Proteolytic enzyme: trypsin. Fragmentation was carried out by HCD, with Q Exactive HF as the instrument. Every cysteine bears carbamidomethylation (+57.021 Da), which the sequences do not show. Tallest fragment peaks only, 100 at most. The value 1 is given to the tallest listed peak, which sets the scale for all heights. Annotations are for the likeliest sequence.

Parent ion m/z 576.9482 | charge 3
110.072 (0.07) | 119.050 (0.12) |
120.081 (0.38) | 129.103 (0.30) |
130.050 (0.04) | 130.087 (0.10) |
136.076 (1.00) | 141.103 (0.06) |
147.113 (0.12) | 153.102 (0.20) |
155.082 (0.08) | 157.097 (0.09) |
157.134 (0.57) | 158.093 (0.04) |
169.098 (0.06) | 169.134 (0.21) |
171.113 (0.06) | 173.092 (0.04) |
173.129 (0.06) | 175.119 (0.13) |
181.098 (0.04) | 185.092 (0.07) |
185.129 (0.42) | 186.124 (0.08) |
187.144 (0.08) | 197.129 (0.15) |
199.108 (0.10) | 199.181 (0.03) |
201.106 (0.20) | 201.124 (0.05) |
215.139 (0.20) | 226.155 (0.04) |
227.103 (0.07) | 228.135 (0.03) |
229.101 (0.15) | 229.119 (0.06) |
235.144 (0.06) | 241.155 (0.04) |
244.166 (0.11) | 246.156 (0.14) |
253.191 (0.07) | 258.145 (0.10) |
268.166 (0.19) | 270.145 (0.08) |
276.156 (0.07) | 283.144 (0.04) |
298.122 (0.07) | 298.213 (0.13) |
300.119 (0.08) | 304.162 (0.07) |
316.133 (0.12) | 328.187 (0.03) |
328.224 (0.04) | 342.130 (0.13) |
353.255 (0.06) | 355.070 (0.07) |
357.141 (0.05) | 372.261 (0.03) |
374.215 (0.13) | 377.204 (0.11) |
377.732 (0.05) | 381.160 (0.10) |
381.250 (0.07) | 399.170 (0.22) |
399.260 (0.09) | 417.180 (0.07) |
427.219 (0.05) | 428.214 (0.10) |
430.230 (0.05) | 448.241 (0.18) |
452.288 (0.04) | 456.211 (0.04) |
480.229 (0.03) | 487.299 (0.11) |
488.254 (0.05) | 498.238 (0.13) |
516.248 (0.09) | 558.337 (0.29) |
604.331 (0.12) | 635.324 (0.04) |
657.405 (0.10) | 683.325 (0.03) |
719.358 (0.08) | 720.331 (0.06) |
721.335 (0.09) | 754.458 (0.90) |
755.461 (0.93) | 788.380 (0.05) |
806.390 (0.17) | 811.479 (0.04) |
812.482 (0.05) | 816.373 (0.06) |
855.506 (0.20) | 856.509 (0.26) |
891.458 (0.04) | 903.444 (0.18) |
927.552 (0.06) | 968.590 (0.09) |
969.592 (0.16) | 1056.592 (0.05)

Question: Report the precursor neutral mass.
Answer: Result 1727.823 Da; calc: (m/z − 1.00728) × 3.

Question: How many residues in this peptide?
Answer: 16 residues in total.

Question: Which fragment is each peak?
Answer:
147.11 → y(1)
276.16 → y(2)
377.20 → y(3)
448.24 → y(4)
604.33 → y(6)
719.36 → y(7)
806.39 → y(8)
903.44 → y(9)
229.10 → b(2)
316.13 → b(3)
417.18 → b(4)
516.25 → b(5)
129.10 → y(1)-18
130.09 → y(1)-17
258.15 → y(2)-18
430.23 → y(4)-18
788.38 → y(8)-18
298.12 → b(3)-18
399.17 → b(4)-18
498.24 → b(5)-18
201.11 → a(2)
488.25 → a(5)
228.14 → int. GVA
300.12 → int. PSD
357.14 → int. PSDG
456.21 → int. PSDGV
120.08 → Imm-F
136.08 → Imm-Y

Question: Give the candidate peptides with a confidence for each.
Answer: PMSTVFYPSDGVATEK
Conf.: very strong
Lower-ranked matches: n/a

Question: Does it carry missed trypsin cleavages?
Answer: Zero.